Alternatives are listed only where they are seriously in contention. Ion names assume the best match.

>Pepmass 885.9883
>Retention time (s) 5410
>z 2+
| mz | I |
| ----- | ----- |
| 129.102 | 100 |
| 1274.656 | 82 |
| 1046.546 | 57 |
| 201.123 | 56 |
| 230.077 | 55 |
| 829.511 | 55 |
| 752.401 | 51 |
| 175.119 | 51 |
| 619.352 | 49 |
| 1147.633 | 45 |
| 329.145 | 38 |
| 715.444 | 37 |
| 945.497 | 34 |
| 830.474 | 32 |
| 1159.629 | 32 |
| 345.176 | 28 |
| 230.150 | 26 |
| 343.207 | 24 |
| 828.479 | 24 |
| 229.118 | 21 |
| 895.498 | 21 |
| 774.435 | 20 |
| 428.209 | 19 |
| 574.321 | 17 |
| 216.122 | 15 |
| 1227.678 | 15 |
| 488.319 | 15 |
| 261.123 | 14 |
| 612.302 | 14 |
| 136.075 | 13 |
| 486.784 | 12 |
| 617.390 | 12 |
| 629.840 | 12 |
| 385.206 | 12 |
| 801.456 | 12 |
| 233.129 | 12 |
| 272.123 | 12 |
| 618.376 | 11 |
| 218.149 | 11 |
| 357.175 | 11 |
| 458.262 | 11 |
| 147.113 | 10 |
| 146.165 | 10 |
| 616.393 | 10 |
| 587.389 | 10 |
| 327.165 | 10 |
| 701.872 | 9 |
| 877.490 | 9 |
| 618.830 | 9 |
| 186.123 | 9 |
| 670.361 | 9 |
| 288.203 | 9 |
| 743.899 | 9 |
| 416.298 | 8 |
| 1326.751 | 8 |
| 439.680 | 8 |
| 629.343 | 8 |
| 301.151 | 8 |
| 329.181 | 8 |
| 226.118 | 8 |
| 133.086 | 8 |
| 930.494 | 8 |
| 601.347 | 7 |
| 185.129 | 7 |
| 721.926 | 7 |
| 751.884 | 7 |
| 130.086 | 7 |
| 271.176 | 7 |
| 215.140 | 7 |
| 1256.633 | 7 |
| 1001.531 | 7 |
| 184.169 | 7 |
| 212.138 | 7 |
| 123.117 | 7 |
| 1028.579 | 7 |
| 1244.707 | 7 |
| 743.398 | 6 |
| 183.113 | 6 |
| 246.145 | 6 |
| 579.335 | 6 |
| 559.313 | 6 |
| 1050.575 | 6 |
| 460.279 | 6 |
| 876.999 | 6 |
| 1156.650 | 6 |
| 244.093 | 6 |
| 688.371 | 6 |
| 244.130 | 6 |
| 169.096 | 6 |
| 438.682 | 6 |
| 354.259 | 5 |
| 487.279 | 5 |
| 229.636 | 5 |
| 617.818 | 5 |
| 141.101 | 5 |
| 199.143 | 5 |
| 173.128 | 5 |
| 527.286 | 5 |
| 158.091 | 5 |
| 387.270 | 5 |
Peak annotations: 175.119 is y1+, 618.376 is y5+, 1244.707 is y11+, 721.926 is y13++, 828.479 is y15++, 230.077 is b2+, 329.145 is b3+, 428.209 is b4+, 527.286 is b5+, 158.091 is y1-NH3+, 601.347 is y5-NH3+, 801.456 is y7-NH3+, 1028.579 is y9-NH3+, 1156.650 is y10-NH3+, 1227.678 is y11-NH3+, 1326.751 is y12-NH3+, 301.151 is a3+, 876.999 is precursor-H2O++, 877.490 is precursor-NH3++
Proposed sequence: DNVVVAQNLTVSSLRR, 0.90
Elemental formula: C74H131N25O25
Bond coverage: 7 of 15
Protein: Translation initiation factor IF-2 (infB, I7FJV9)

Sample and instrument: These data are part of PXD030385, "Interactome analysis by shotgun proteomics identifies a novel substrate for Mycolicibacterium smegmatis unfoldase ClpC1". Sample from Mycolicibacterium smegmatis MC2 155. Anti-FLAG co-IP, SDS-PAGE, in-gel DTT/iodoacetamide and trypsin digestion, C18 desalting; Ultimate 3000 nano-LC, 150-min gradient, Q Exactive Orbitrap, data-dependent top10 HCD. The sample: strain: MC2155; treatment: anti-FLAG co-immunoprecipitation. Protease for the digest: trypsin. The measurements were made on Q Exactive.